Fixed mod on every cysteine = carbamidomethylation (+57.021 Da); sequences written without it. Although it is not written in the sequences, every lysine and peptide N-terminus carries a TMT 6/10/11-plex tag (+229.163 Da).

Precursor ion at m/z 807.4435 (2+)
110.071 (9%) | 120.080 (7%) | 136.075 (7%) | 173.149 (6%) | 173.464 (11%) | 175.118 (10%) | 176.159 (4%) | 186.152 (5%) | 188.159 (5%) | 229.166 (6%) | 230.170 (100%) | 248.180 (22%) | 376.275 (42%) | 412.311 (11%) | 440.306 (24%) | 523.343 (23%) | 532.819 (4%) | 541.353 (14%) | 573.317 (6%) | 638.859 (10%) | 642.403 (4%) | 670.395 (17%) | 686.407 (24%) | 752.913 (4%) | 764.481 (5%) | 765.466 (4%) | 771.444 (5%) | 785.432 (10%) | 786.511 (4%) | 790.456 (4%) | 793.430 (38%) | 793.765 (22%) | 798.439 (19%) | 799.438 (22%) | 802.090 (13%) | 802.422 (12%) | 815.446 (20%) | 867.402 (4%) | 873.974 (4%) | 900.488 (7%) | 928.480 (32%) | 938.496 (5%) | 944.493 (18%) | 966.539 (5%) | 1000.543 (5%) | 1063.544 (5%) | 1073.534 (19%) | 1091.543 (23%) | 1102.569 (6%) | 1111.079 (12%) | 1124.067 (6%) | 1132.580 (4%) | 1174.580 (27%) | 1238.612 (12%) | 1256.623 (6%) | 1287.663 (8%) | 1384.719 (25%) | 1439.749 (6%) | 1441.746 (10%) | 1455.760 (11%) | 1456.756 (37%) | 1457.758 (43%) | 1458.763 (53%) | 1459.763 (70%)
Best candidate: PLTEEEYFK
Conf.: high
Other contenders: none found
Monoisotopic mass: 1612.8754 Da | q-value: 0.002 | Source protein: Putative farnesyl pyrophosphate protein (CTHT_0028580, G0S7R8) | Protein positions: 68-76 | Species: Chaetomium thermophilum | Precursor neutral mass: 1612.872 Da
Fragment assignments: 230.170: whole tag, 376.275: y1, 928.480: b6, 1174.580: y7, 440.306: b2, 686.407: y3, 1091.543: b7, 523.343: y2, 799.438: b5, 815.446: y4, 798.439: precursor-H2O^2, 1073.534: y6, 944.493: y5, 670.395: b4, 541.353: b3, 1238.612: b8, 412.311: a2, 1287.663: y8, 120.080: Imm-F, 136.075: Imm-Y, 900.488: a6, 1063.544: a7, 771.444: a5, 642.403: a4

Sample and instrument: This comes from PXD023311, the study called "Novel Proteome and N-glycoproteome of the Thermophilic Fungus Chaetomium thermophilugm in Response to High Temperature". The biological source of the sample is Thermochaetoides thermophila. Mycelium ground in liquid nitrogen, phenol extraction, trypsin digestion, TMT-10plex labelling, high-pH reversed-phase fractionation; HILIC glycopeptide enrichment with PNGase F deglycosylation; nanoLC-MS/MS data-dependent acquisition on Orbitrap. Experimental condition: strain: CGMCC 3.17990; material: mycelium; medium: CCM medium; time: 3 days growth; temperature: 30, 50 and 55 °C mixed in one TMT set; fraction: 9. Proteolytic enzyme: trypsin. These are HCD spectra acquired on Q Exactive Plus.